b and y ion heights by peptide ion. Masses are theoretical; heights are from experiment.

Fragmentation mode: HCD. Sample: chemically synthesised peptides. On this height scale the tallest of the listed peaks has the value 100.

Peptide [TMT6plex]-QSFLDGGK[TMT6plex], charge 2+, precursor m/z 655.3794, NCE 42
490.319:100.0 [y3]
358.229:66.0 [b1]
445.261:49.0 [b2]
592.329:34.0 [b3]
820.440:33.0 [b5]
605.346:28.0 [y4]
376.276:19.0 [y1]
952.530:17.0 [y7]
718.430:15.0 [y5]
433.297:14.0 [y2]
705.413:12.0 [b4]
865.498:6.0 [y6]
877.462:4.0 [b6]
934.483:4.0 [b7]

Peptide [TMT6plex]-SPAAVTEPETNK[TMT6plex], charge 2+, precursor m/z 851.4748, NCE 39
317.202:100.0 [b1]
817.462:89.0 [y5]
556.329:65.0 [b4]
376.276:35.0 [y1]
485.292:35.0 [b3]
591.366:33.0 [y3]
655.398:32.0 [b5]
885.488:23.0 [b7]
490.319:22.0 [y2]
1047.552:19.0 [y7]
756.445:17.0 [b6]
946.504:10.0 [y6]
1385.747:8.0 [y11]
1146.620:6.0 [y8]
720.409:5.0 [y4]
1217.657:4.0 [y9]
414.255:3.0 [b2]
1111.583:3.0 [b9]
693.377:2.0 [y11++]
982.541:1.0 [b8]
1288.695:1.0 [y10]

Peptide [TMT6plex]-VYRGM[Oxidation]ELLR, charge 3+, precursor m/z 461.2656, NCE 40
175.119:100.0 [y1]
329.239:51.0 [b1]
401.287:32.0 [y3]
530.330:32.0 [y4]
492.302:25.0 [b2]
288.203:19.0 [y2]
324.705:13.0 [b3++]
491.255:10.0 [b6++]
353.216:5.0 [b4++]
426.734:3.0 [b5++]
734.387:3.0 [y6]
547.797:1.0 [b7++]

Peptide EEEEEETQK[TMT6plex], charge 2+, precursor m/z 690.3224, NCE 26
605.382:100.0 [y3]
734.425:79.0 [y4]
376.276:74.0 [y1]
504.334:63.0 [y2]
259.092:57.0 [b2]
863.467:44.0 [y5]
646.220:34.0 [b5]
992.510:34.0 [y6]
388.135:32.0 [b3]

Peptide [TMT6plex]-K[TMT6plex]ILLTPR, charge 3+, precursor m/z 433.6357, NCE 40
407.302:100.0 [b3++]
350.760:54.0 [b2++]
463.844:41.0 [b4++]
175.119:36.0 [y1]
294.218:34.0 [b1++]
272.172:26.0 [y2]
599.388:19.0 [y5]
712.472:19.0 [y6]
514.368:14.0 [b5++]
486.303:13.0 [y4]
587.428:8.0 [b1]
373.219:7.0 [y3]
813.596:5.0 [b3]
700.512:4.0 [b2]

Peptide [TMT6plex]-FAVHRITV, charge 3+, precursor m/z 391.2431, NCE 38
448.276:100.0 [b2]
377.239:82.0 [b1]
110.071:45.0 [imm. H]
547.344:31.0 [b3]
625.378:29.0 [y5]
420.756:24.0 [b5++]
488.319:18.0 [y4]
313.193:9.0 [y5++]
118.086:6.0 [y1]
219.134:6.0 [y2]
342.705:5.0 [b4++]
684.403:4.0 [b4]
724.446:3.0 [y6]
795.484:2.0 [y7]

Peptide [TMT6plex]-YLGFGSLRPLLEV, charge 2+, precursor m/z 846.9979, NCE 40
393.234:100.0 [b1]
854.461:45.0 [b6]
506.318:44.0 [b2]
563.339:35.0 [b3]
1187.678:34.0 [y11]
710.407:29.0 [b4]
570.350:28.0 [y5]
767.429:28.0 [b5]
1300.762:27.0 [y12]
788.458:26.0 [b12++]
562.327:22.0 [b8++]
967.545:20.0 [b7]
983.588:17.0 [y9]

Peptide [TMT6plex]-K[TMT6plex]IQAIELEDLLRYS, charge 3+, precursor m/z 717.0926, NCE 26
749.948:100.0 [b9++]
571.371:52.0 [b6++]
651.382:46.0 [y5]
506.850:36.0 [b5++]
450.308:30.0 [b4++]
627.913:29.0 [b7++]
692.434:25.0 [b8++]
414.789:23.0 [b3++]
806.490:15.0 [b10++]
1008.536:15.0 [y8]
766.409:12.0 [y6]
895.452:9.0 [y7]
1137.579:9.0 [y9]
350.760:6.0 [b2++]
538.298:6.0 [y4]
863.032:6.0 [b11++]
1250.663:6.0 [y10]
269.113:5.0 [y2]
294.218:5.0 [b1++]
1321.700:5.0 [y11]
425.214:4.0 [y3]
941.082:4.0 [b12++]

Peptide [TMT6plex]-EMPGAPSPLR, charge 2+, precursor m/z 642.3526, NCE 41
175.119:100.0 [y1]
359.213:86.0 [b1]
490.253:42.0 [b2]
715.365:42.0 [b5]
794.452:39.0 [y8]
644.328:35.0 [b4]
925.492:22.0 [y9]
569.341:14.0 [y5]
385.256:13.0 [y3]
899.449:13.0 [b7]
1109.586:12.0 [b9]
697.399:7.0 [y7]
640.378:4.0 [y6]
587.306:3.0 [b3]
812.417:3.0 [b6]
472.288:2.0 [y4]
288.203:1.0 [y2]

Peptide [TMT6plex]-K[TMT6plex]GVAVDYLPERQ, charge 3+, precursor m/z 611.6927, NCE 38
514.829:100.0 [b6++]
596.361:44.0 [b7++]
805.420:29.0 [y6]
407.781:25.0 [b4++]
372.263:24.0 [b3++]
529.273:23.0 [y4]
652.903:23.0 [b8++]
303.178:11.0 [y2]
457.315:11.0 [b5++]
322.728:8.0 [b2++]
920.447:8.0 [y7]
642.357:6.0 [y5]
1090.553:6.0 [y9]
294.218:5.0 [b1++]
765.950:5.0 [b10++]
1019.516:5.0 [y8]
147.076:4.0 [y1]
1028.651:3.0 [b6]
1246.643:3.0 [y11]
265.140:2.0 [y4++]
587.428:2.0 [b1]
743.518:2.0 [b3]
814.555:2.0 [b4]
1191.714:2.0 [b7]
432.220:1.0 [y3]
1304.798:1.0 [b8]

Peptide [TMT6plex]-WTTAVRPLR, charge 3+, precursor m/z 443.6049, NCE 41
175.119:100.0 [y1]
385.256:85.0 [y3]
618.345:45.0 [b3]
416.250:41.0 [b1]
517.297:41.0 [b2]
689.382:31.0 [b4]
457.283:19.0 [y8++]
271.182:11.0 [y4++]
288.203:9.0 [y2]
472.779:8.0 [b6++]
913.558:8.0 [y8]
406.759:7.0 [y7++]
711.462:7.0 [y6]
788.450:7.0 [b5]
193.132:6.0 [y3++]
356.235:5.0 [y6++]
577.848:5.0 [b8++]
812.510:5.0 [y7]
320.716:4.0 [y5++]
521.306:4.0 [b7++]
541.357:2.0 [y4]
640.425:2.0 [y5]

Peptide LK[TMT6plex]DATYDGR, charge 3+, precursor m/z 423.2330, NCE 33
232.140:100.0 [y2]
611.278:91.0 [y5]
510.231:74.0 [y4]
586.376:61.0 [b3]
293.692:52.0 [b3++]
471.349:47.0 [b2]
347.167:43.0 [y3]
577.804:43.0 [y8++]
682.315:19.0 [y6]
797.342:19.0 [y7]
175.119:14.0 [y1]
657.413:10.0 [b4]
236.178:9.0 [b2++]
379.734:6.0 [b5++]
255.619:5.0 [y4++]
306.143:5.0 [y5++]
758.461:4.0 [b5]